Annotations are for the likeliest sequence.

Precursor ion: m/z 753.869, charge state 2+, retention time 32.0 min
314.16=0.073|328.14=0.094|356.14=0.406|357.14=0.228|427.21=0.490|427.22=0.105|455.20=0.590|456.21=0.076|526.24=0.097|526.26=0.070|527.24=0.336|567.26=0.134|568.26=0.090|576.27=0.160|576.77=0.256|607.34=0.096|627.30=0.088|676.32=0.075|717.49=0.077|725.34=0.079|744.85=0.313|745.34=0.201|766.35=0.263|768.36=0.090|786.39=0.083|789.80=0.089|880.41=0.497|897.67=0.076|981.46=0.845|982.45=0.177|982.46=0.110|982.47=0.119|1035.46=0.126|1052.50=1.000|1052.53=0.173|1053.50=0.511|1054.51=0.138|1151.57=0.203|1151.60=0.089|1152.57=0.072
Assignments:
| m/z | ion |
|---|---|
| 766.35 | y5 |
| 880.41 | y6 |
| 981.46 | y7 |
| 1052.50 | y8 |
| 527.24 | y8 2+ |
| 1151.57 | y9 |
| 576.77 | y9 2+ |
| 356.14 | b3 |
| 455.20 | b4 |
| 526.24 | b5 |
| 627.30 | b6 |
| 1035.46 | y8-NH3 |
| 567.26 | y9-H2O 2+ |
| 328.14 | a3 |
| 427.21 | a4 |
| 744.85 | prec-H2O 2+ |
| 456.21 | b4 isotope |
| 982.45 | y7 isotope |
Putative peptide: (pyro)-QMIVATNK(gg)FDDK (prob. 80%) / (pyro)-QMIVATNKFDDK(gg) (prob. 10%)
Positional isomers that this scan does not fully resolve.
Neutral mass: 1505.723 Da

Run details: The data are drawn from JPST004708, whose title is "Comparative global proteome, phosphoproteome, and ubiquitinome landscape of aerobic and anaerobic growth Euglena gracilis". The sample was obtained from Euglena gracilis. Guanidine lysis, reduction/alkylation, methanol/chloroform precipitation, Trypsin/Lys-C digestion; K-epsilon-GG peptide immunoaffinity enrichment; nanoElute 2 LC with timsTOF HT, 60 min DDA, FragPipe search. The sample: strain: NIES-48; material: cells; treatment: anaerobic (sealed, dark, no shaking, 2 days); medium: nitrogen-free modified Cramer-Myers medium pH 3.5; extract: K-epsilon-GG ubiquitin remnant peptide enrichment; method: timsTOF HT, 60 min gradient, DDA. The proteins were cleaved with trypsin. Fragments were measured at unit resolution, so match them within 0.5 m/z.